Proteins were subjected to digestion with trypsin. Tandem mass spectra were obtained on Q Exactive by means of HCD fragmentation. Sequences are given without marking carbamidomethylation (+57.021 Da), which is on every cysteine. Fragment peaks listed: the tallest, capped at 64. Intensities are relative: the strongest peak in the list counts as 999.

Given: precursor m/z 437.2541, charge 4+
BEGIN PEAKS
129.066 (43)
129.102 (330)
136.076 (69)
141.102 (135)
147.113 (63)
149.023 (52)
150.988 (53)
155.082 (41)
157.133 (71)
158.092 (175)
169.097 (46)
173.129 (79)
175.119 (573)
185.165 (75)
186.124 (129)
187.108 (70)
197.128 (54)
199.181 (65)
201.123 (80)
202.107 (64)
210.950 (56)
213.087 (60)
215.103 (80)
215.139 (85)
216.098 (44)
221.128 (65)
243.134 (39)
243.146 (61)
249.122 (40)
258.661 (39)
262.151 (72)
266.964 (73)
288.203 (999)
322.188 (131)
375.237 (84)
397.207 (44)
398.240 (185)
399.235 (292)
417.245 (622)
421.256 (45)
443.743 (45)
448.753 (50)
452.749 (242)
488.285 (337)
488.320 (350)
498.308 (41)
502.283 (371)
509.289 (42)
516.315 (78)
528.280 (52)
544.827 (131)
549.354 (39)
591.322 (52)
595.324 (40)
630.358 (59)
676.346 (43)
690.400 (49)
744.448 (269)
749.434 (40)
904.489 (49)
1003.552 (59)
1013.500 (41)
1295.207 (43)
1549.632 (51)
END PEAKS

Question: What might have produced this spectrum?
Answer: VDVHKPEVVINVEIR [0.99]

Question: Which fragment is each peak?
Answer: 288.203 (y2+), 417.245 (y3+), 175.119 (y1+), 502.283 (b9++), 399.235 (y3-H2O+), 452.749 (b8++), 158.092 (y1-NH3+), 215.139 (int(EI-CO)), 215.103 (b2+), 516.315 (y4+), 187.108 (a2+), 630.358 (y5+), 1003.552 (b9+), 904.489 (b8+), 443.743 (b8-H2O++), 498.308 (y4-H2O+), 243.134 (int(EI)), 258.661 (y4++)

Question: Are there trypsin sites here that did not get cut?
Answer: There are none.

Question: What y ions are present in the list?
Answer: y1, y2, y3, y4 and y5.

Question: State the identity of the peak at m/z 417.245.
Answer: m/z: 417.245 | Ion: y3+ | Description: the last 3 residues (EIR), charge 1+

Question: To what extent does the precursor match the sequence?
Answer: By calculation the m/z is 437.2532, which means an error of +2.1 ppm.